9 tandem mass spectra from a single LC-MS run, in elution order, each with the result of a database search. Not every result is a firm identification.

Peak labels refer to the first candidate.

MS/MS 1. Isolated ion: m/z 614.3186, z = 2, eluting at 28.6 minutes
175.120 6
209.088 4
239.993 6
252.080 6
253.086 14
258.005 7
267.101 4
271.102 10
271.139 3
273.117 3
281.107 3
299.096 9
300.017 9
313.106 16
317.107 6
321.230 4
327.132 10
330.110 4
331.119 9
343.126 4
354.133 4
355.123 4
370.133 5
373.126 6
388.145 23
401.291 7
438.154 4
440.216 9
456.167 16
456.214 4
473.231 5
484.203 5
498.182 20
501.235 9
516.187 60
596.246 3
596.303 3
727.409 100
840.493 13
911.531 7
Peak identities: 175.120 = y1 +R, 401.291 = y3 +LI, 727.409 = y6 +PND, 840.493 = y7 +L, 911.531 = y8 +A, 317.107 = b3 +DSN, 388.145 = b4 +A, 501.235 = b5 +L, 299.096 = b3-H2O, 370.133 = b4-H2O, 484.203 = b5-NH3, 473.231 = a5, 273.117 = int(SNA), 327.132 = int(PND), 440.216 = int(LPND)
Candidate peptides:
#1 DSNALPNDLIR: secure, 99%
Calculated monoisotopic mass: 1226.6255 Da
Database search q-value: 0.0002
Measured neutral mass: 1226.623 Da

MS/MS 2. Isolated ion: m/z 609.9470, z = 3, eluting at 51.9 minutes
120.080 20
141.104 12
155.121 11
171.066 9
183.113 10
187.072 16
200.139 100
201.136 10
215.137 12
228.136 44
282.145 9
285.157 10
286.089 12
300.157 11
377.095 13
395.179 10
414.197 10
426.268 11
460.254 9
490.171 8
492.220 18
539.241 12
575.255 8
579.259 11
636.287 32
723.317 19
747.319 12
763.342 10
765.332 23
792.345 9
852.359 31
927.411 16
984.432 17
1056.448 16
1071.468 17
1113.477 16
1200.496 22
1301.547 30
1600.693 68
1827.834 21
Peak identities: 765.332 = y4, 852.359 = y5 +S, 1056.448 = y7 +GF, 1113.477 = y8 +G, 1200.496 = y9 +S, 1301.547 = y10 +T, 1600.693 = y13 +GEI, 228.136 = b2 +NI, 285.157 = b3 +G, 414.197 = b4 +E, 747.319 = y4-H2O, 763.342 = y12-H2O 2+, 792.345 = y13-NH3 2+, 200.139 = a2, 1827.834 = parent, 187.072 = int(GE), 215.137 = int(IT), 282.145 = int(IGE-H2O), 300.157 = int(IGE), 120.080 = imm(F)
Candidate peptides:
#1 NIGEITSGGFSPC(gsh)LK: probable, 85%
Calculated monoisotopic mass: 1826.8179 Da
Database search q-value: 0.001
Measured neutral mass: 1826.819 Da

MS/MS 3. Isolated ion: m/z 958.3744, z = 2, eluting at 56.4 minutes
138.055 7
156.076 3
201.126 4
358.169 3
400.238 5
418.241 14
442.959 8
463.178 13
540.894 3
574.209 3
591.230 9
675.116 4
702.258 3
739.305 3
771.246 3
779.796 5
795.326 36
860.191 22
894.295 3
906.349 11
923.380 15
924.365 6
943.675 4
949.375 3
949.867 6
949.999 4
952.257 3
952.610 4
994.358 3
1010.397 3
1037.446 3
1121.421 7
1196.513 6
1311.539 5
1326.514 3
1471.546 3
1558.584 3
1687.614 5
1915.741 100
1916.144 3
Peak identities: 156.076 = y1 +H, 463.178 = y3 +FC(cam), 591.230 = y4 +Q, 795.326 = y6 +GF, 923.380 = y7 +Q, 1196.513 = y9 +C(cam)L, 1311.539 = y10 +D, 1471.546 = y11 +C(cam), 1558.584 = y12 +S, 779.796 = y12 2+, 1687.614 = y13 +E, 1121.421 = b9, 574.209 = y4-NH3, 906.349 = y7-NH3, 201.126 = a2, 949.375 = parent-H2O 2+, 949.867 = parent-NH3 2+, 1915.741 = parent
Candidate peptides:
#1 EVESC(cam)DC(cam)LQGFQFC(cam)H: secure, 99%
Calculated monoisotopic mass: 1914.7335 Da
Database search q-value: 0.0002
Measured neutral mass: 1914.734 Da

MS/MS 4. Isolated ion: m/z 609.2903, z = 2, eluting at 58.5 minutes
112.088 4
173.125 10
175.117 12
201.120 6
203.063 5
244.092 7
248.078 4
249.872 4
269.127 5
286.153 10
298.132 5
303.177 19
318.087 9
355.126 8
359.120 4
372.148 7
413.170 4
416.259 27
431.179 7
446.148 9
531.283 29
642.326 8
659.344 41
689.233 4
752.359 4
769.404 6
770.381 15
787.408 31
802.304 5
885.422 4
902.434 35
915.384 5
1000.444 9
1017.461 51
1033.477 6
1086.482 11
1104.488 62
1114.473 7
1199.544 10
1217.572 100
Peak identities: 175.117 = y1 +R, 303.177 = y2 +Q, 416.259 = y3 +I, 531.283 = y4 +D, 659.344 = y5 +Q, 787.408 = y6 +Q, 902.434 = y7 +D, 1017.461 = y8 +D, 1104.488 = y9 +S, 201.120 = b2 +IS, 431.179 = b4 +DD, 286.153 = y2-NH3, 642.326 = y5-NH3, 769.404 = y6-H2O, 770.381 = y6-NH3, 885.422 = y7-NH3, 1000.444 = y8-NH3, 1086.482 = y9-H2O, 413.170 = b4-H2O, 1217.572 = parent, 244.092 = int(DQ), 359.120 = int(DDQ), 372.148 = int(DQQ), 446.148 = int(SDDQ), 112.088 = imm(R-NH3)
Candidate peptides:
#1 ISDDQQDIQR: secure, 99%
Calculated monoisotopic mass: 1216.5684 Da
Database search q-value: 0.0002
Measured neutral mass: 1216.566 Da

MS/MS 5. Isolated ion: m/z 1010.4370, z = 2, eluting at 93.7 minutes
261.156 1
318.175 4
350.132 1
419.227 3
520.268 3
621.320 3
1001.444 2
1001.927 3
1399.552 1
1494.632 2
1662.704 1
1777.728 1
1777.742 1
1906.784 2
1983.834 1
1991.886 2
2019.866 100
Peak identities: no assignments
Candidate peptides: unassigned
Measured neutral mass: 2018.859 Da

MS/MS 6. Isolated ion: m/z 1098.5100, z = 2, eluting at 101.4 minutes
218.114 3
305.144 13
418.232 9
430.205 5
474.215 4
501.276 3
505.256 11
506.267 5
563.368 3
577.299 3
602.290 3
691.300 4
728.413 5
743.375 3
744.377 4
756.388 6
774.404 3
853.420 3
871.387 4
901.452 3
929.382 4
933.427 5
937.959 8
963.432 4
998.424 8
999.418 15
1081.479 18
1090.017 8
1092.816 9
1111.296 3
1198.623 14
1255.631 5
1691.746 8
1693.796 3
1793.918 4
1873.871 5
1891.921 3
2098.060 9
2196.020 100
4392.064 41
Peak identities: 218.114 = y2 +AQ, 305.144 = y3 +S, 418.232 = y4 +I, 505.256 = y5 +S, 774.404 = y8 +PTA, 998.424 = y10 +GS(ph), 756.388 = b6, 1198.623 = b10, 1255.631 = b11 +G, 1691.746 = b15, 1891.921 = b17 +SI, 853.420 = b7-NH3, 1793.918 = b17-H3PO4, 1873.871 = b17-H2O, 1090.017 = parent-NH3 2+, 2196.020 = parent
Candidate peptides:
#1 VLLEDWNTQVGS(ph)PTASISAQ: probable, 90%
Calculated monoisotopic mass: 2195.0147 Da
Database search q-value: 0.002
Measured neutral mass: 2195.005 Da

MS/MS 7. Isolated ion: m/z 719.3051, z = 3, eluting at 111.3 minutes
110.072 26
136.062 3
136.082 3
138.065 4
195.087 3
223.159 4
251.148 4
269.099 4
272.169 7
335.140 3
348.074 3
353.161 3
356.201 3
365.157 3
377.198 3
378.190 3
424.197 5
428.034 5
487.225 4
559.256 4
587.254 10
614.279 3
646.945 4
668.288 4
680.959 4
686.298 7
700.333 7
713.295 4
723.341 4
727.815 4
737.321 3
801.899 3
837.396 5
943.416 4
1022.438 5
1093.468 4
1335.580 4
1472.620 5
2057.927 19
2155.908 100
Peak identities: 487.225 = y4, 195.087 = b2 +HG, 353.161 = b4 +GT, 424.197 = b5 +A, 587.254 = b6 +Y, 700.333 = b7 +I, 837.396 = b8 +H, 1093.468 = y10-H3PO4, 335.140 = b4-H2O, 1335.580 = b13-H3PO4, 668.288 = b13-H3PO4 2+, 1472.620 = b14-H3PO4, 559.256 = a6, 713.295 = parent-H2O 3+, 110.072 = imm(H)
Candidate peptides:
#1 HGGTAYIHQDGS(ph)EHVMHLS: secure, 99%
Calculated monoisotopic mass: 2154.8943 Da
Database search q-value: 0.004
Measured neutral mass: 2154.893 Da

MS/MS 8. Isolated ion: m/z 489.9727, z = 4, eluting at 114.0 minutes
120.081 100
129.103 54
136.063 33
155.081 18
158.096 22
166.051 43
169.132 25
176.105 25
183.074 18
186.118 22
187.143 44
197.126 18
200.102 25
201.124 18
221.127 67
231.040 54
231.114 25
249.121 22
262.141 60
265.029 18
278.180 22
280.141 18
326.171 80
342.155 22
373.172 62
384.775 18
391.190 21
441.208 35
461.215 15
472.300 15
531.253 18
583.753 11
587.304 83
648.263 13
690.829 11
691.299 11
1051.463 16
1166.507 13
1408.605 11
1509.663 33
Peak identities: 262.141 = y2 +DK, 587.304 = y5 +PVE, 648.263 = y9 2+, 1408.605 = y10 +I, 1509.663 = y11 +T, 200.102 = b2 +AQ, 129.103 = y1-H2O, 373.172 = y3-H2O, 183.074 = b2-NH3, 531.253 = b5-H2O, 326.171 = int(PVE), 120.081 = imm(F)
Candidate peptides:
#1 AQTFTIDC(gsh)GKPVEDK: uncertain, 40%
Measured neutral mass: 1955.862 Da

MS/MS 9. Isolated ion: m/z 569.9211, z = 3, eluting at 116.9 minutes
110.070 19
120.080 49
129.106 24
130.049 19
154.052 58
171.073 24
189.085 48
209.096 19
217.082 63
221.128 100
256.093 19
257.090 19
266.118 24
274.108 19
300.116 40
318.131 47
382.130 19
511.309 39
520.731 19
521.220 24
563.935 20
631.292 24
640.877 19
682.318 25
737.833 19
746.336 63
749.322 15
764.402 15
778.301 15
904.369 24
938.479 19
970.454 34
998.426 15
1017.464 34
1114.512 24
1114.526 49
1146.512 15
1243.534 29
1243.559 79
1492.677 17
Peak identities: 511.309 = y5, 1146.512 = y8 +LC(gsh)N, 1243.559 = y9 +P, 746.336 = y11 2+ +TF, 217.082 = b2 +SE, 318.131 = b3 +T, 737.833 = y11-NH3 2+, 300.116 = b3-H2O, 189.085 = a2, 110.070 = imm(H), 120.080 = imm(F)
Candidate peptides:
#1 SETFPLC(gsh)NGAHVK: outside chance, 35%
Measured neutral mass: 1706.741 Da

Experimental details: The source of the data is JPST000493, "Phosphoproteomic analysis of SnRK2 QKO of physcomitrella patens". Phosphopeptide analysis by LC-MS/MS on a TripleTOF 5600; identification with Mascot and label-free quantification with Skyline. Sample details: organism: Physcomitrella patens. The enzyme used for digestion was trypsin. The measurements were made on TripleTOF 5600.